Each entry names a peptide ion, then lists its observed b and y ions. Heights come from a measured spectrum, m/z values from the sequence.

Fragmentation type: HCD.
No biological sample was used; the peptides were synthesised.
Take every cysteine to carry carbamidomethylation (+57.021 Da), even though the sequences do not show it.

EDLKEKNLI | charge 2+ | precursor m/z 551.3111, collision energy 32
132.102 <46.8> <y1>
245.077 <100.0> <b2>
245.186 <52.7> <y2>
358.161 <10.8> <b3>
359.229 <5.3> <y3>
372.734 <21.6> <y6 2+>
429.222 <22.9> <b7 2+>
429.276 <72.1> <y7 2+>
485.764 <43.2> <b8 2+>
486.256 <33.9> <b4>
486.790 <21.6> <y8 2+>
487.324 <24.7> <y4>
615.298 <25.9> <b5>
616.366 <53.1> <y5>
743.393 <26.5> <b6>
744.461 <71.1> <y6>
857.436 <21.3> <b7>
857.545 <15.6> <y7>
970.520 <21.8> <b8>

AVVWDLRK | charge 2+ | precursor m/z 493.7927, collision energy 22
147.113 <3.8> <y1>
171.113 <36.2> <b2>
270.181 <17.6> <b3>
303.214 <1.4> <y2>
359.206 <7.0> <y5 2+>
408.740 <100.0> <y6 2+>
416.298 <11.4> <y3>
420.740 <1.3> <b7 2+>
456.261 <2.3> <b4>
458.274 <9.5> <y7 2+>
531.325 <15.2> <y4>
571.287 <4.2> <b5>
717.404 <52.2> <y5>
816.473 <37.8> <y6>
840.473 <4.7> <b7>

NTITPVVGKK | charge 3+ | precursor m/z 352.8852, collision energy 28
147.113 <100.0> <y1>
216.098 <7.8> <b2>
275.208 <20.8> <y2>
314.213 <46.8> <y6 2+>
332.229 <36.2> <y3>
364.737 <29.0> <y7 2+>
430.230 <11.2> <b4>
431.298 <63.0> <y4>
530.366 <18.0> <y5>
627.419 <41.6> <y6>
728.466 <14.9> <y7>

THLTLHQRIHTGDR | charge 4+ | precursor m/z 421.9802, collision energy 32
175.119 <58.4> <y1>
224.611 <5.7> <y4 2+>
239.114 <78.7> <b2>
290.146 <4.2> <y2>
293.141 <6.7> <y5 2+>
329.854 <2.0> <b8 3+>
347.167 <33.8> <y3>
352.198 <31.4> <b3>
373.864 <59.4> <y9 3+>
411.558 <13.8> <y10 3+>
427.733 <18.0> <y7 2+>
445.241 <21.8> <y11 3+>
448.215 <47.0> <y4>
453.246 <13.1> <b4>
482.936 <33.0> <y12 3+>
491.762 <100.0> <y8 2+>
494.278 <7.1> <b8 2+>
528.622 <12.1> <y13 3+>
560.292 <83.2> <y9 2+>
566.330 <5.1> <b5>
585.274 <13.7> <y5>
616.834 <45.5> <y10 2+>
667.358 <62.0> <y11 2+>
698.358 <10.2> <y6>
723.900 <12.4> <y12 2+>